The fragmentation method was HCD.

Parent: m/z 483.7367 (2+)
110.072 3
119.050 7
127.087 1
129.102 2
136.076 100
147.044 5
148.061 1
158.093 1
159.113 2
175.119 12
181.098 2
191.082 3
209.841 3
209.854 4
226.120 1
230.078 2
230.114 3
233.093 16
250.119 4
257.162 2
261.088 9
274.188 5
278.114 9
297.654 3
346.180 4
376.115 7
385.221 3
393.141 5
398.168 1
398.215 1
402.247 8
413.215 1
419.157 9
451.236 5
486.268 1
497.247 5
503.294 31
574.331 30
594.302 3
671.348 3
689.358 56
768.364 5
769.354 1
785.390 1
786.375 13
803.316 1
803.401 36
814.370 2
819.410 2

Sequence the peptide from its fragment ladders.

Precursor neutral mass is 965.459 Da (m/z 483.7367, charge state 2+).

Starting from water plus a proton (19.018), the y series reads from the C-terminus:
y1 175.119: +156.101 = R
y2 274.188: +99.069 = V
y3 402.247: +128.059 = Q
y4 503.294: +101.047 = T
y5 574.331: +71.037 = A
y6 689.358: +115.027 = D
y7 803.401: +114.043 = N
How far from the last y ion to MH+? 163.07 = Y

Here is the b series, read from the N-terminus and starting from a proton (1.007):
b2 278.114: +277.107 = a mass that would fit N + Y
b3 393.141: +115.027 = D

Record: peptide YNDATQVR, matched; mass 965.457 Da, calculated.

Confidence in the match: 99%
Fragment matches:
* 136.08 = imm(Y)
* 158.09 = y1-NH3
* 175.12 = y1
* 230.08 = internal-ND
* 230.11 = internal-TQ
* 250.12 = a2
* 257.16 = y2-NH3
* 261.09 = b2-NH3
* 274.19 = y2
* 278.11 = b2
* 376.12 = b3-NH3
* 385.22 = y3-NH3
* 393.14 = b3
* 402.25 = y3
* 486.27 = y4-NH3
* 503.29 = y4
* 574.33 = y5
* 671.35 = y6-H2O
* 689.36 = y6
* 785.39 = y7-H2O
* 786.38 = y7-NH3
* 803.40 = y7